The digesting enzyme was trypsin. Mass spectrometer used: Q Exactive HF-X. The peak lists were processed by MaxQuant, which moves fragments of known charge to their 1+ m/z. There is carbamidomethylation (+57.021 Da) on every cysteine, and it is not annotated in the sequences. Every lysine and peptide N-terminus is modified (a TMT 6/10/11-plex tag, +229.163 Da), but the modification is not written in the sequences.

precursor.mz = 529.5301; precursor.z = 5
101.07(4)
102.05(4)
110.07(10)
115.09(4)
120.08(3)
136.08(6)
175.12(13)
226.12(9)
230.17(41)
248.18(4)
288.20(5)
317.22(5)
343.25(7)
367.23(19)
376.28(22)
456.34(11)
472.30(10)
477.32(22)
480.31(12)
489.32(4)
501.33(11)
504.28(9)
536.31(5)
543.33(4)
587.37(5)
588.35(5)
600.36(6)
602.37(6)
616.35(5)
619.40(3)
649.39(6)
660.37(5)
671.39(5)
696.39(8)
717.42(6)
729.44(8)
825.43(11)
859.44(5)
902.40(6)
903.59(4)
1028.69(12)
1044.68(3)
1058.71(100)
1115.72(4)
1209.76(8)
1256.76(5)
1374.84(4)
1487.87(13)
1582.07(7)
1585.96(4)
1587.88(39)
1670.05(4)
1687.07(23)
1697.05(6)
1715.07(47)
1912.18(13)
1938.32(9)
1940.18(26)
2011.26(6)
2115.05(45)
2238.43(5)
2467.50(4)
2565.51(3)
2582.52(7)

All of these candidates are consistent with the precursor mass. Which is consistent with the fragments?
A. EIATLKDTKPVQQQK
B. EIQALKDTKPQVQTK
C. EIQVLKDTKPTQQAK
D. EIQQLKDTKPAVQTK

Candidate B: EIQALKDTKPQVQTK.

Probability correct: 98%
Peak labels:
y1	376.28
y2	477.32
b2	472.30
b3	600.36
b4	671.39
b7	1256.76
b9	1715.07
b11	1940.18
y3-H2O	587.37
y3-NH3	588.35
b9-H2O	1697.05
a9	1687.07
a11	1912.18
imm. Q	101.07
imm. E	102.05
intact tag	230.17